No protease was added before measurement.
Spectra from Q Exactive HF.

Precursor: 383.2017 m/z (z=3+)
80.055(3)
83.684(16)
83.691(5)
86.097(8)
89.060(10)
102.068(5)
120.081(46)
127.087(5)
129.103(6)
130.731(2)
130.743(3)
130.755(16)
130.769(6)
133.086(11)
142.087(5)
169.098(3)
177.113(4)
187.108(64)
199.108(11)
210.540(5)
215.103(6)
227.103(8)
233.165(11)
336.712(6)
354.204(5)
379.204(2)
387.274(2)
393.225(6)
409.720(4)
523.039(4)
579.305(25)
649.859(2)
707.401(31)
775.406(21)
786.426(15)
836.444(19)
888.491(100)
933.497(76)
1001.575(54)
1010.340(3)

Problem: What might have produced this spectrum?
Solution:
1) DVPEKWARF (secure)

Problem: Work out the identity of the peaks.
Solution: 120.081 F immonium, 187.108 a2, 199.108 internal PE-CO, 215.103 b2, 227.103 internal PE, 354.204 y5++, 393.225 y3, 409.720 y6-H2O++, 579.305 y4, 707.401 y5, 836.444 y6, 933.497 y7

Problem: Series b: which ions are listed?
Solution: b2.

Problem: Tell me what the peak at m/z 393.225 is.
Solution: Ion y3 is the peak at m/z 393.225: the last 3 residues (ARF), charge 1+.

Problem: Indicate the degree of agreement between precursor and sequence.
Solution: The calculated m/z equals 383.2013; accordingly, the error equals +0.9 ppm.

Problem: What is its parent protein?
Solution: Rho-associated protein kinase 1 (ROCK1, Q13464), residues 169 to 177.